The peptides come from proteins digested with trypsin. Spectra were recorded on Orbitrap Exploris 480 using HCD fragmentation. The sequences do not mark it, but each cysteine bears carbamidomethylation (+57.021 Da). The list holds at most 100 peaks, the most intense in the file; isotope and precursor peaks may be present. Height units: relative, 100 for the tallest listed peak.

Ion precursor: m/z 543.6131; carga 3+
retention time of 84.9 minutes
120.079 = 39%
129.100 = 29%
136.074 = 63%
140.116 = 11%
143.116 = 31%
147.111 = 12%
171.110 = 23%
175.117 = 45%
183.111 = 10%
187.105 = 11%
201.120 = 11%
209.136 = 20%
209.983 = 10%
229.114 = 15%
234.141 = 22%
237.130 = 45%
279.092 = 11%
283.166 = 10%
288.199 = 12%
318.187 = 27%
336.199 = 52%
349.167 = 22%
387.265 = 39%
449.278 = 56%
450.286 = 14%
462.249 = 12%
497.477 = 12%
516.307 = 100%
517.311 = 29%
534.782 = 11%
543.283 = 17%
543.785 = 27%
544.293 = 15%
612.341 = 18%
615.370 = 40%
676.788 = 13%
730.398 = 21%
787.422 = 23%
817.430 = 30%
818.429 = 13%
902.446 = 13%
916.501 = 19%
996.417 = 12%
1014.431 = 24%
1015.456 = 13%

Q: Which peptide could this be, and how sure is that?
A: HVVLYDDGDVEVLR
Probability correct: 0.99

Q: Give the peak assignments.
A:
ion	m/z
imm Y	136.07
y1	175.12
internal VE-CO	201.12
a2	209.14
internal VE	229.11
b2	237.13
internal YD	279.09
y2	288.20
b3-H2O	318.19
b3	336.20
y3	387.27
b4	449.28
b4+i	450.29
y4	516.31
y4+i	517.31
b5	612.34
y5	615.37
y6	730.40
y7	787.42
y8	902.45
b9-H2O	996.42
b9	1014.43